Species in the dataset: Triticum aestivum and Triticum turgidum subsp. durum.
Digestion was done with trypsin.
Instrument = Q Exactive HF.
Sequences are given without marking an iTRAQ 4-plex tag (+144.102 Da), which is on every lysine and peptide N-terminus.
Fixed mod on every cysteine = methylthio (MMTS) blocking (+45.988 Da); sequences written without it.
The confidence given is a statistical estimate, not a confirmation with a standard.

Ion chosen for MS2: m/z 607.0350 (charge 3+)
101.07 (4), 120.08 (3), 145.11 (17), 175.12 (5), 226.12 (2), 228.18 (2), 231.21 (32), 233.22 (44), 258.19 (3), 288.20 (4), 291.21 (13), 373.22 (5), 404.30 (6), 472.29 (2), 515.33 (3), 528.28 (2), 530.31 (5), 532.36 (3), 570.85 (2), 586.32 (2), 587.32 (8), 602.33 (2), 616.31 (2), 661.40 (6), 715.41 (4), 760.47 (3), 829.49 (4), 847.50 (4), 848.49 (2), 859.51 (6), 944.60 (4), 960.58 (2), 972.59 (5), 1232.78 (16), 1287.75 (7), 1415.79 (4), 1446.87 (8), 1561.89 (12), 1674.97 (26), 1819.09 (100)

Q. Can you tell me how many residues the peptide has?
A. Peptide length = 12 residues.

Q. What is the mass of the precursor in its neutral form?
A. It is 1818.083 Da, since (m/z − 1.00728) × 3 gives that value.

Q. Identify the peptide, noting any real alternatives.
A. IDVDKLSVEQLK
Confidence: secure

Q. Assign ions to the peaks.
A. 101.07 [Imm-Q], 145.11 [tag ion], 258.19 [b1], 291.21 [y1], 373.22 [b2], 404.30 [y2], 472.29 [b3], 515.33 [y3-NH3], 530.31 [b7(2+)], 532.36 [y3], 570.85 [b8-H2O(2+)], 587.32 [b4], 602.33 [int. DVDK], 661.40 [y4], 760.47 [y5], 829.49 [y6-H2O], 847.50 [y6], 859.51 [b5], 944.60 [a6], 960.58 [y7], 972.59 [b6], 1232.78 [y8], 1287.75 [b9], 1415.79 [b10], 1446.87 [y10], 1561.89 [y11], 1819.09 [p]

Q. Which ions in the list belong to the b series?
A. b1, b2, b3, b4, b5, b6, b7, b9 and b10.